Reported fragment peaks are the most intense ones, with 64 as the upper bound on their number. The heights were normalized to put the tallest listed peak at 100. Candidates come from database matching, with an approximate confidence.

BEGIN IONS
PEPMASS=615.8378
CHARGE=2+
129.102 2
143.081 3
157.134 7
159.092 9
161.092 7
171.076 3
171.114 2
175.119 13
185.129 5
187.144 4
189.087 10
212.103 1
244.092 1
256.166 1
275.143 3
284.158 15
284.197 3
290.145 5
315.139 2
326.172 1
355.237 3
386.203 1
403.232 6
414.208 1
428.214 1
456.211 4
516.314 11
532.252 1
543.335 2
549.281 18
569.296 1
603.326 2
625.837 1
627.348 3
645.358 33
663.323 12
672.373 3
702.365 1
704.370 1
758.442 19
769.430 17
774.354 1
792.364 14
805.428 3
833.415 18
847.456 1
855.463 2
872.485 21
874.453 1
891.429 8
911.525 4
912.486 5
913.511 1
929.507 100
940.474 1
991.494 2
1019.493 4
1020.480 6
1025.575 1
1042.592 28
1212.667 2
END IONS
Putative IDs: {"STIGNIELIDR": "secure"}
Formula: C52H91N15O19
Theoretical neutral mass: 1229.6616 Da
Explained intensity: 62%
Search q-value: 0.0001
Precursor neutral mass: 1229.661 Da
Fragment matches:
mz,ion
929.507,y8
645.358,y5
1042.592,y9
872.485,y7
758.442,y6
284.158,b3-H2O
175.119,y1
516.314,y4
189.087,b2
161.092,a2
403.232,y3
912.486,y8-NH3
290.145,y2
456.211,b5-NH3
627.348,y5-H2O
171.076,b2-H2O
171.114,internal-IG
855.463,y7-NH3
569.296,b6-NH3
386.203,y3-NH3

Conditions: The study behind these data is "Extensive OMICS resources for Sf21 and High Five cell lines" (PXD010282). The study covers Spodoptera frugiperda and Trichoplusia ni. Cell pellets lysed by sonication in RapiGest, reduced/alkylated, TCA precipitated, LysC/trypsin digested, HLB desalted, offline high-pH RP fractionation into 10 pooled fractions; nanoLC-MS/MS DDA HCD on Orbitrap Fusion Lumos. Recorded for this sample: strain: High Five; material: cells; extract: tryptic peptides, high pH reversed-phase prefractionated; method: MaxQuant Andromeda peak list, HCD FTMS. Enzymatic digestion was performed using trypsin. These are deconvoluted peaks, so an ion of higher charge, the precursor included, can appear at its 1+ m/z.